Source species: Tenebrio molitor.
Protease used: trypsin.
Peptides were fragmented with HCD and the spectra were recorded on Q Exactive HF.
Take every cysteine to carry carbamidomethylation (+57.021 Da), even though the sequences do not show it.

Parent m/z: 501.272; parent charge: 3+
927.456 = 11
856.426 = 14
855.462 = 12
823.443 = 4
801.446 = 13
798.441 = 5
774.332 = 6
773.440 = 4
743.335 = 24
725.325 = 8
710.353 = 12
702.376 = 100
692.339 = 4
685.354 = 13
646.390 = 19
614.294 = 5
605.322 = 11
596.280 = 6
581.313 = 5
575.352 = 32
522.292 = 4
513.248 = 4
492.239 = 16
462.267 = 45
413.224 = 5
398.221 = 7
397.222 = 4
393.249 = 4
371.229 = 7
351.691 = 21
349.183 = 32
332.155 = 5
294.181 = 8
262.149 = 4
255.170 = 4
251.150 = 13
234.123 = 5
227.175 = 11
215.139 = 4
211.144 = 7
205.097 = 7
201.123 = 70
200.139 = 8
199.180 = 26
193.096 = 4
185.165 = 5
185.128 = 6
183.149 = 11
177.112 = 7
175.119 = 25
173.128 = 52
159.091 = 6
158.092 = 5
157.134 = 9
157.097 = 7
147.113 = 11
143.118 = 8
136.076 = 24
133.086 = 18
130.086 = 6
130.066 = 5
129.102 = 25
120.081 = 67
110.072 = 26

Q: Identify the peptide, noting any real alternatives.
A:
* LHFDTELALLSSR | firm

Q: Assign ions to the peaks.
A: 110.072 (H immonium) | 120.081 (F immonium) | 158.092 (y1-NH3) | 175.119 (y1) | 251.150 (b2) | 262.149 (y2) | 332.155 (y3-NH3) | 349.183 (y3) | 398.221 (b3) | 462.267 (y4) | 513.248 (b4) | 575.352 (y5) | 596.280 (b5-H2O) | 614.294 (b5) | 646.390 (y6) | 725.325 (b6-H2O) | 743.335 (b6) | 856.426 (b7) | 927.456 (b8)